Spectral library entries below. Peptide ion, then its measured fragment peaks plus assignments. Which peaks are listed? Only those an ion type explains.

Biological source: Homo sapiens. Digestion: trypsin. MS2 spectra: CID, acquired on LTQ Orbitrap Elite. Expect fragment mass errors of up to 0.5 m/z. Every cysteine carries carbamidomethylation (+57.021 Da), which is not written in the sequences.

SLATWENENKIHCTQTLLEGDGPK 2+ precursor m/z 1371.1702
473.07=19% y5
715.21=21% y7
929.49=16% y9
1027.30=24% b9-H2O
1155.50=18% b10-H2O
1156.39=26% b10-NH3
1158.33=17% y11
1185.55=32% y20++
1220.89=87% b21++
1235.97=26% y21++
1268.51=36% b11-H2O
1269.53=32% b11-H2O M+1
1286.47=67% b11
1287.53=55% b11 M+1
1318.50=66% y12
1319.50=37% y12 M+1
1423.55=39% b12
1424.58=22% b12 M+1
1455.54=100% y13
1456.51=81% y13 M+1
1568.59=42% y14
1569.59=22% y14 M+1
1583.59=24% b13
1684.65=18% b14
1810.72=23% y16
Estimated confidence: confident